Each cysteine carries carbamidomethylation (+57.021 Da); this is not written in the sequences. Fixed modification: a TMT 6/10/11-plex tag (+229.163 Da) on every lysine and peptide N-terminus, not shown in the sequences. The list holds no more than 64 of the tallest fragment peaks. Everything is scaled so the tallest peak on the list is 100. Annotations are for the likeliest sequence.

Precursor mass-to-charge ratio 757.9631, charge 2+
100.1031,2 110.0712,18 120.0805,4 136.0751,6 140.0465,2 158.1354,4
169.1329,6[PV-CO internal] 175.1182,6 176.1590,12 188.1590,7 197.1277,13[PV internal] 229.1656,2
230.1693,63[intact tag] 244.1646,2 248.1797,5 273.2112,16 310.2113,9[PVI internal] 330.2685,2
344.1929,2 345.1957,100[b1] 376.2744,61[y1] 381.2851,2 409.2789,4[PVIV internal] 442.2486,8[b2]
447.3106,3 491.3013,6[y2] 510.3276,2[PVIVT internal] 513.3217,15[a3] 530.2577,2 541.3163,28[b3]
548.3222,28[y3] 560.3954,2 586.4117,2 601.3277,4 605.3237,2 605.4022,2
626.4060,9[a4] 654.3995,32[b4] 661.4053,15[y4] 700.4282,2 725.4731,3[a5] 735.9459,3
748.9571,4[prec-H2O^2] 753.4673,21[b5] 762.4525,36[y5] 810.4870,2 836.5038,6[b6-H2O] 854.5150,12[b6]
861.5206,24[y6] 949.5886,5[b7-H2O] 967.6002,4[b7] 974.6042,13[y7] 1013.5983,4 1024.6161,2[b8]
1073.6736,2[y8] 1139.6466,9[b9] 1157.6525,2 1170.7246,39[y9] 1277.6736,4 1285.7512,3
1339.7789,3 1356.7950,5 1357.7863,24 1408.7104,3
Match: DPVIVTIGDK (confidence 0.99)
Molecular formula: C63[13C]8H121N13[15N]2O20; Precursor error: -0.3 ppm; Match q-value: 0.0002; From protein: Ig-like domain-containing protein (NEMVEDRAFT_v1g134128, A7SVH6); Residues: 77-86; Species: Nematostella vectensis; Stretches of unproven order: none

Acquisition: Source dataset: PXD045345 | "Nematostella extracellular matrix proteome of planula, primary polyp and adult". The sample was prepared from Nematostella vectensis. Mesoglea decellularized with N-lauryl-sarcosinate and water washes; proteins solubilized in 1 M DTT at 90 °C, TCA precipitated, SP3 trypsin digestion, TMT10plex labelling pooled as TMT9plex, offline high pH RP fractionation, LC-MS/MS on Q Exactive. Sample conditions: material: decellularized mesoglea (extracellular matrix). Peptides were generated by digestion with trypsin. Source instrument: Q Exactive.